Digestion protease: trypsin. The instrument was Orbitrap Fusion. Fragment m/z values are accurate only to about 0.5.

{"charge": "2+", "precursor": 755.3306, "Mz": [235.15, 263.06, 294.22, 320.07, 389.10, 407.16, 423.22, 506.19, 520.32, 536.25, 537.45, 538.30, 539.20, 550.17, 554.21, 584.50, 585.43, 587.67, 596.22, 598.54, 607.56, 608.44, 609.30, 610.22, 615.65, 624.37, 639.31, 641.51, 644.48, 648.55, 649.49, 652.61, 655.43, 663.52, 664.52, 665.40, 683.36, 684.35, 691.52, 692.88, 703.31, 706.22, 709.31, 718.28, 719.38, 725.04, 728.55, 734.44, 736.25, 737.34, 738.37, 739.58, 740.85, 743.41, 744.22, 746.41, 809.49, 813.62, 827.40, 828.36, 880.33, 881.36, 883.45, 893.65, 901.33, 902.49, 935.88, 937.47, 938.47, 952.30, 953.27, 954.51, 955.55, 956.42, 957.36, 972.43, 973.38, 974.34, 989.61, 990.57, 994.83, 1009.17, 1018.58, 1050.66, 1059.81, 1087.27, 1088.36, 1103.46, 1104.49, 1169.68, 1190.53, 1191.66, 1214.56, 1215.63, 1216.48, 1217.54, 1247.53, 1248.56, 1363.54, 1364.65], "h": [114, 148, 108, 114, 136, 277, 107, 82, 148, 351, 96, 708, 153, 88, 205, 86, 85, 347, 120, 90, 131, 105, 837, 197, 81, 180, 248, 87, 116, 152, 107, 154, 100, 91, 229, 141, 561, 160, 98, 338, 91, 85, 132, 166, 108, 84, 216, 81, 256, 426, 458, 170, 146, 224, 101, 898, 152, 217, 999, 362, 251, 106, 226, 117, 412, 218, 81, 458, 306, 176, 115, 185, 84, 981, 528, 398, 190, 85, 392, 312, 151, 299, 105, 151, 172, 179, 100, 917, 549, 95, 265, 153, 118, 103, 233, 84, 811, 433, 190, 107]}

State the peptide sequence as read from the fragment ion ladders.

The neutral mass of the precursor (m/z 755.3306, 2+) is 1508.647 Da.

y ladder, starting at 19.018 for water plus a proton, read from the C-terminus:
y2 294.22: +275.20 = a gap (could be C(+57.02) + D, or F + K/Q, or K/Q + M(+15.99), in either order)
y3 423.22: +129.00 = E
y4 538.30: +115.08 = D
y5 609.30: +71.00 = A
y7 827.40: +218.10 = a gap (could be A + F, or A + M(+15.99), or M + S, in either order)
y8 956.42: +129.02 = E
y9 1103.46: +147.04 = F
y10 1190.53: +87.07 = S
y11 1247.53: +57.00 = G
Taking the last y ion from MH+ leaves 262.12 = a gap (could be D + F, or D + M(+15.99), or M + M, or V + Y, in either order)

b-ion ladder, read starting at the N-terminus, from a single proton (1.007):
b2 263.06: +262.05 = a gap (could be D + F, or D + M(+15.99), or M + M, or V + Y, in either order)
b3 320.07: +57.01 = G
b4 407.16: +87.09 = S
b5 554.21: +147.05 = F
b6 683.36: +129.15 = E
b8 901.33: +217.97 = a gap (could be A + F, or A + M(+15.99), or M + S, in either order)
b9 972.43: +71.10 = A
b11 1216.48: +244.05 = a gap (could be D + E, or F + P, or L/I + M, or M(+15.99) + P, in either order)
b12 1363.54: +147.06 = F
Final b -> MH+ less water: 128.10 = K/Q

These singly charged ions give only part of the sequence: {262.05}GSFE{217.97}ADEF(K/Q).

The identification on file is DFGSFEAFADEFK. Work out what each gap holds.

- DF: calculated 262.095, observed 262.05
- AF: calculated 218.106, observed 217.97
The whole peptide comes to 1508.646 Da, against 1508.647 measured.

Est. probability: 99%
Fragment assignments: 235.15 is a2; 263.06 is b2; 294.22 is y2; 320.07 is b3; 389.10 is b4-H2O; 407.16 is b4; 423.22 is y3; 536.25 is b5-H2O; 538.30 is y4; 539.20 is y4 13C; 554.21 is b5; 609.30 is y5; 610.22 is y5 13C; 624.37 is y11^2; 683.36 is b6; 684.35 is b6 13C; 736.25 is b7-H2O; 746.41 is parent-H2O^2; 827.40 is y7; 828.36 is y7 13C; 883.45 is b8-H2O; 901.33 is b8; 902.49 is b8 13C; 956.42 is y8; 957.36 is y8 13C; 972.43 is b9; 973.38 is b9 13C; 1103.46 is y9; 1104.49 is y9 13C; 1190.53 is y10; 1191.66 is y10 13C; 1216.48 is b11; 1217.54 is b11 13C; 1247.53 is y11; 1248.56 is y11 13C; 1363.54 is b12; 1364.65 is b12 13C